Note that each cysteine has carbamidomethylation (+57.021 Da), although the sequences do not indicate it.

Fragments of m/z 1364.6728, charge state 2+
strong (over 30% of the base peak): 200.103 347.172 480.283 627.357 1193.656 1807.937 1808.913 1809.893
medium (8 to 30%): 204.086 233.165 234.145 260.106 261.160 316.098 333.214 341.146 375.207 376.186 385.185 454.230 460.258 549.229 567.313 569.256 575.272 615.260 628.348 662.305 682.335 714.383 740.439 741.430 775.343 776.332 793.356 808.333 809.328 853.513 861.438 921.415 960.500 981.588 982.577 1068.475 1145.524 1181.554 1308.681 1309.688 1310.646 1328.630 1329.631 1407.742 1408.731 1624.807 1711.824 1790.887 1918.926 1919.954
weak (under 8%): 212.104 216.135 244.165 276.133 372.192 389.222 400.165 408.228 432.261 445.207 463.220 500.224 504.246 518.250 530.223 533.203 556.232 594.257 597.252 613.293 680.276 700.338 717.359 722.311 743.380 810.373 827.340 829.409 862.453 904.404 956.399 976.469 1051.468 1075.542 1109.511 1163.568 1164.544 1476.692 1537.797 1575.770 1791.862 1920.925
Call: AQFIDSMQPSSEVDPDQLLFFVSK [0.90]
PTMs: none | Chemical formula: C123H186N28O40S | Matched intensity: 55% | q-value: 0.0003
Annotated peaks: b2+ at 200.103 | y2-H2O+ at 216.135 | int. FI-CO at 233.165 | y2+ at 234.145 | int. MQ at 260.106 | int. FI at 261.160 | int. QF at 276.133 | y3+ at 333.214 | int. PDQ at 341.146 | b3+ at 347.172 | int. FID at 376.186 | int. QFI at 389.222 | int. LFF at 408.228 | a4+ at 432.261 | int. PDQL at 454.230 | b4+ at 460.258 | int. FIDS at 463.220 | y4+ at 480.283 | int. QFID at 504.246 | int. PDQLL at 567.313 | b5+ at 575.272 | int. PSSEVD at 615.260 | y5+ at 627.357 | b6+ at 662.305 | int. PDQLLF at 714.383 | y6+ at 740.439 | b7-H2O+ at 775.343 | b7-NH3+ at 776.332 | b7+ at 793.356 | y7+ at 853.513 | b8-NH3+ at 904.404 | b8+ at 921.415 | y8+ at 981.588 | y10+ at 1193.656 | y11+ at 1308.681 | y11+ 13C at 1309.688 | y12+ at 1407.742 | y16-NH3+ at 1790.887 | y16+ at 1807.937 | y17-NH3+ at 1918.926

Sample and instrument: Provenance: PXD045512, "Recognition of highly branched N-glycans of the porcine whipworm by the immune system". This sample is of Trichuris suis origin. Protein digestion was performed with trypsin. The instrument used was Q Exactive.